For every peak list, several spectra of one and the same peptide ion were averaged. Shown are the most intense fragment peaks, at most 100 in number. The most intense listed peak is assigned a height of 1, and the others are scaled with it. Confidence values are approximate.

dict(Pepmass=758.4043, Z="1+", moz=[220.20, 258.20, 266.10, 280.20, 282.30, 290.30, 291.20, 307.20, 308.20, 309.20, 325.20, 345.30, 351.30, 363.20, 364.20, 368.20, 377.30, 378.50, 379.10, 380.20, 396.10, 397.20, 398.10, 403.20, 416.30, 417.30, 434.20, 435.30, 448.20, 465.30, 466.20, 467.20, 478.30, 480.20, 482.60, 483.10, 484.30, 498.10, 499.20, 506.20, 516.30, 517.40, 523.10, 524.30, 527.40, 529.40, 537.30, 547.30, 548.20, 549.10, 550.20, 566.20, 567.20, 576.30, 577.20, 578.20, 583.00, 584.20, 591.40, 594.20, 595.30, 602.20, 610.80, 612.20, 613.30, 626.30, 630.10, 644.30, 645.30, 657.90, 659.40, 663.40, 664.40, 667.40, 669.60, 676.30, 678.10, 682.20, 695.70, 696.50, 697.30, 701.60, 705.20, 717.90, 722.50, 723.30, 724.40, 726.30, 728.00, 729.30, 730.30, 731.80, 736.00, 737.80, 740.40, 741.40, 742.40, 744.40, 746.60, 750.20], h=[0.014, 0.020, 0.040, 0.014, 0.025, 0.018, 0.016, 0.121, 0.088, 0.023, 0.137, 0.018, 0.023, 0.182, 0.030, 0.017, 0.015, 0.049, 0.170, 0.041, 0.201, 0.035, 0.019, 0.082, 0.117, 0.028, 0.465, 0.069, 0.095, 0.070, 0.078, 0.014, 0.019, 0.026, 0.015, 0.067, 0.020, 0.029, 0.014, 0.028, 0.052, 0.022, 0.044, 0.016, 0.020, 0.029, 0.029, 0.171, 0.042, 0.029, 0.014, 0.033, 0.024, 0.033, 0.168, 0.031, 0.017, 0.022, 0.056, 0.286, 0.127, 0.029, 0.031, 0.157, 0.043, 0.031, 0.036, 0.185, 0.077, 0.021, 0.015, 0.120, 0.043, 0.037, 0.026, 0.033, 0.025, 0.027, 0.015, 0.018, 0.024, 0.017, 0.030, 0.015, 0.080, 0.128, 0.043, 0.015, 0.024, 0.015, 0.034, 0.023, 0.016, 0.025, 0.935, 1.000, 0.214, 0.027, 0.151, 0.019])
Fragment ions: y3+ +SEK (363.20); y4+ +A (434.20); y5+ +I (547.30); y6+ +P (644.30); b3+ +NPI (325.20); b4+ +A (396.10); b6+ +SE (612.20); b6-H2O+ (594.20); precursor-H2O+ (740.40); precursor-NH3+ (741.40); y3+ M+1 (364.20); b4+ M+1 (397.20); y4+ M+1 (435.30); y5+ M+1 (548.20); b6-H2O+ M+1 (595.30); b6+ M+1 (613.30); y6+ M+1 (645.30)
Plausible peptides:
- NPIASEK [almost certain]
Chemical formula: C32H55N9O12
Explained intensity: 54%
Backbone bonds with an ion: 5 of 6
Source protein: Small ribosomal subunit protein bS16 (rpsP, P0A7T3)
Protein positions: 40-46
Species: Escherichia coli

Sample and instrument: Taxonomy: Escherichia coli. The method of fragmentation was CID. The fragment scans are low resolution (about ±0.5 m/z).